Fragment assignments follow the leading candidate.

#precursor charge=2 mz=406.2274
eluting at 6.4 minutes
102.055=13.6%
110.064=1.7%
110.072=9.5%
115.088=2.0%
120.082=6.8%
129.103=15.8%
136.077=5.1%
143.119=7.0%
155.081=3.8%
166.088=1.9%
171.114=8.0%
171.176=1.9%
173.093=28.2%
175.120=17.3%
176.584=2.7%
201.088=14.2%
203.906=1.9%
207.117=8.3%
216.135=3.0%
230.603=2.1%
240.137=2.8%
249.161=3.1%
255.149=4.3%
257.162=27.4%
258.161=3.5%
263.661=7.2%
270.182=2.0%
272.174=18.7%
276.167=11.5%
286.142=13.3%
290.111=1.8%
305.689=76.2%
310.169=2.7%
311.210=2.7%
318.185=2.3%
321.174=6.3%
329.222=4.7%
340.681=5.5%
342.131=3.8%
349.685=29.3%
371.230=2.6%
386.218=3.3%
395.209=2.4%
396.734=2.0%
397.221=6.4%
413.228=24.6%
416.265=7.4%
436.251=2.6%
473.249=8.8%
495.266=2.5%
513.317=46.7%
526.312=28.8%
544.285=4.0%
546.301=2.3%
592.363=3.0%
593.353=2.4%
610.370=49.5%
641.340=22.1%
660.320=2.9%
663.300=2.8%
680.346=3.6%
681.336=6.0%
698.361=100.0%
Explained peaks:
110.072 imm H
143.119 a2
171.114 b2
175.120 y1
255.149 y4-NH3(2+)
258.161 y2-H2O
263.661 y4(2+)
276.167 y2
286.142 b3
310.169 b6-H2O(2+)
321.174 y5(2+)
340.681 y6-H2O(2+)
349.685 y6(2+)
397.221 parent-H2O(2+)
413.228 y3
526.312 y4
641.340 y5
680.346 y6-H2O
681.336 y6-NH3
698.361 y6
Hits:
* LGDIHTR - fair, 75%
* IGDLHTR - speculative, 20%
Leucine and isoleucine cannot be told apart here.
Neutral mass: 810.440 Da

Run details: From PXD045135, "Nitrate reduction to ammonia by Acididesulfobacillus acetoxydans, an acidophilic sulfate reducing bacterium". Species: Acididesulfobacillus acetoxydans. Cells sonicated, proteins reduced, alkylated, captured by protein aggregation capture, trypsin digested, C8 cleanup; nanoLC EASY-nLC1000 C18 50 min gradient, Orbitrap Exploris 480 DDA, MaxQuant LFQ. Experimental condition: strain: DSM 29876; material: cells; medium: anoxic basal medium with glycerol and yeast extract; time: mid-exponential phase; treatment: nitrate as electron acceptor (20 mM nitrate). Digested with trypsin. Tandem mass spectra were obtained on Orbitrap Exploris 480 by means of HCD fragmentation.